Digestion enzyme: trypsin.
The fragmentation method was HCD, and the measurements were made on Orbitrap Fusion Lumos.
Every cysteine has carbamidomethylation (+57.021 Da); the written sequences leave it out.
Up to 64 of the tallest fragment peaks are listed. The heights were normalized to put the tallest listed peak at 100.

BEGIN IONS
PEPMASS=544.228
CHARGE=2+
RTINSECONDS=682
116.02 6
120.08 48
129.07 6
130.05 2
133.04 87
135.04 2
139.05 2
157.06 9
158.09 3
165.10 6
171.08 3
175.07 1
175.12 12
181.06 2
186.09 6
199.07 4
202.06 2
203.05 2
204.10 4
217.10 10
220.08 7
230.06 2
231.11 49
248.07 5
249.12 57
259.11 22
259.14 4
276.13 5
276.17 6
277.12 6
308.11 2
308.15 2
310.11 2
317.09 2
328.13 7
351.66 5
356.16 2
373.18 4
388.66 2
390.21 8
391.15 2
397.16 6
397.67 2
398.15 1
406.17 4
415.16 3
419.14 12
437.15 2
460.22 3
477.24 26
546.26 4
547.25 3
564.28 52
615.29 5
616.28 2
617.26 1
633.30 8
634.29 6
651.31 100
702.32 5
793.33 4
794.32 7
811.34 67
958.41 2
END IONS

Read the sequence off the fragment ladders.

The 2+ precursor at m/z 544.228 corresponds to a neutral mass of 1086.441 Da.

Stepping through the y ions from the C-terminus, beginning from water plus a proton (19.018):
y1 175.12: +156.10 = R
y2 276.17: +101.05 = T
y3 390.21: +114.04 = N
y4 477.24: +87.03 = S
y5 564.28: +87.04 = S
y6 651.31: +87.03 = S
y7 811.34: +160.03 = C(+57.02)
y8 958.41: +147.07 = F
What remains between the final y ion and the whole peptide (MH+)? 129.04 = E

The b series goes from the N-terminus, and its starting value is a proton (1.007):
b2 277.12: +276.11 = maybe E + F; order not shown
b3 437.15: +160.03 = C(+57.02)

The sequence assigned to this spectrum is EFCSSSNTR, and its computed mass is 1086.440 Da.

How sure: almost certain, 99%
Annotated peaks: [(651.31, "y6"), (133.04, "immonium C(cam)"), (811.34, "y7"), (249.12, "a2"), (564.28, "y5"), (120.08, "immonium F"), (477.24, "y4"), (259.11, "b2-H2O"), (175.12, "y1"), (419.14, "b3-H2O"), (157.06, "internal SS-H2O"), (633.30, "y6-H2O"), (390.21, "y3"), (220.08, "internal CS-CO"), (794.32, "y7-NH3"), (276.17, "y2"), (277.12, "b2"), (248.07, "internal CS"), (793.33, "y7-H2O"), (406.17, "y7^2+"), (546.26, "y5-H2O"), (373.18, "y3-NH3"), (259.14, "y2-NH3"), (547.25, "y5-NH3"), (460.22, "y4-NH3"), (158.09, "y1-NH3"), (308.11, "internal FC"), (437.15, "b3"), (230.06, "internal CS-H2O"), (958.41, "y8"), (175.07, "internal SS")]